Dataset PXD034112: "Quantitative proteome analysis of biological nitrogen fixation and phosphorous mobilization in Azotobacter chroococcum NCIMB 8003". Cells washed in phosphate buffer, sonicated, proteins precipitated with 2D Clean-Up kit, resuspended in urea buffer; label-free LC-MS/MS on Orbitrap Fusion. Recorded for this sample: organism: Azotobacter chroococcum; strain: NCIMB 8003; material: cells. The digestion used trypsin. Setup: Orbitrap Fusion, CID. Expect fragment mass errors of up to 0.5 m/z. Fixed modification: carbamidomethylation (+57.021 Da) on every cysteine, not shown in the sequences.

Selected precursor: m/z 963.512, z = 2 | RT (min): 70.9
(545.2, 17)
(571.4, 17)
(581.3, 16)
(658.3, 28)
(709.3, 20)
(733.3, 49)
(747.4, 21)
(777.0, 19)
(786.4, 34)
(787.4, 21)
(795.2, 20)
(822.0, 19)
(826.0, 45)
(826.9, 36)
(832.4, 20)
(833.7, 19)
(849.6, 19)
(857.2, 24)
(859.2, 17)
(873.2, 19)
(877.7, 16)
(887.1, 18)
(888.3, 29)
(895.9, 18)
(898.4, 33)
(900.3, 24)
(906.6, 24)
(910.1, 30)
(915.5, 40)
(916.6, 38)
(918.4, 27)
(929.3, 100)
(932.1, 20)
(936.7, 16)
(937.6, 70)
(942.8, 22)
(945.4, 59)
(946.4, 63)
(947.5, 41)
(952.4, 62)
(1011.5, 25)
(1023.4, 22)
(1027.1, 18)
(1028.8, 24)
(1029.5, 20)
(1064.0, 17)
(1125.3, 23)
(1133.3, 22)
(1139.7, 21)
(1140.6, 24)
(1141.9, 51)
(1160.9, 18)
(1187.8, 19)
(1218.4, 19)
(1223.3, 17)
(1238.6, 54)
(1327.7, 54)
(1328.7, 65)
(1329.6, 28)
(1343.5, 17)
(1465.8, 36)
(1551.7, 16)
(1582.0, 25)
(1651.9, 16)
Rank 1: FQVSHGELLEQLAELGR - probable, 90%
Calculated monoisotopic mass: 1925.0007 Da
Neutral mass: 1925.009 Da
Order not shown by the fragments: F1-Q2, G6-E7, A13-R17
Assigned peaks: 545.2 = y5 | 658.3 = y6 | 786.4 = y7 | 915.5 = y8 | 571.4 = y10++ | 1327.7 = y12 | 733.3 = y13++ | 1551.7 = y14 | 826.0 = y15++ | 898.4 = b8 | 1011.5 = b9 | 1140.6 = b10 | 581.3 = b5-H2O | 787.4 = y7 isotope